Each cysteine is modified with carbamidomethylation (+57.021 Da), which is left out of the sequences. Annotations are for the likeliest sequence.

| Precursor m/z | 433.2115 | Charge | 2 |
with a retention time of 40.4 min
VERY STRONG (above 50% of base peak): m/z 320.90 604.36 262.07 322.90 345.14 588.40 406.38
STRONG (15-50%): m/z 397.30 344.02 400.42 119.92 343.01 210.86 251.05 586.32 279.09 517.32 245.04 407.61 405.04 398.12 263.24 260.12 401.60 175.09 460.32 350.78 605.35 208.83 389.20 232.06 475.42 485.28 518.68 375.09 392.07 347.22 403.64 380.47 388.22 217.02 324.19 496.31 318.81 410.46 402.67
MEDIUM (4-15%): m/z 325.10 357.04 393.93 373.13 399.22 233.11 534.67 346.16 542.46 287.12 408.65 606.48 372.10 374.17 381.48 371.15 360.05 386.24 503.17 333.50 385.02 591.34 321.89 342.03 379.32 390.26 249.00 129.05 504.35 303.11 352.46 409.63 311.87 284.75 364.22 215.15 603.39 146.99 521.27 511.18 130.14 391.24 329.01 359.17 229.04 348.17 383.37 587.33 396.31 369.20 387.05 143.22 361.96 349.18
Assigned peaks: 175.09: y(1) | 232.06: y(2) | 345.14: y(3) | 460.32: y(4) | 517.32: y(5) | 604.36: y(6) | 262.07: b(2) | 349.18: b(3) | 521.27: b(5) | 388.22: b(4)-H2O | 389.20: b(4)-NH3 | 503.17: b(5)-H2O | 605.35: y(6) M+1
Best hit: FNSGDLGR
Confidence in the match: 0.99
Mods: none
Monoisotopic mass: 864.4090 Da
Explained intensity: 21%
Bond coverage: 6 of 7
Observed mass: 864.408 Da

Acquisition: Sample source (organism): Homo sapiens. Sample conditions: strain: 38HK (HPV38 E6/E7-transformed keratinocytes); material: nuclear protein extract; extract: tandem affinity purification (IgG then calmodulin). Proteolysis: trypsin. Instrument: LTQ Orbitrap Elite; fragmentation: CID. Fragment tolerance: 0.5 m/z.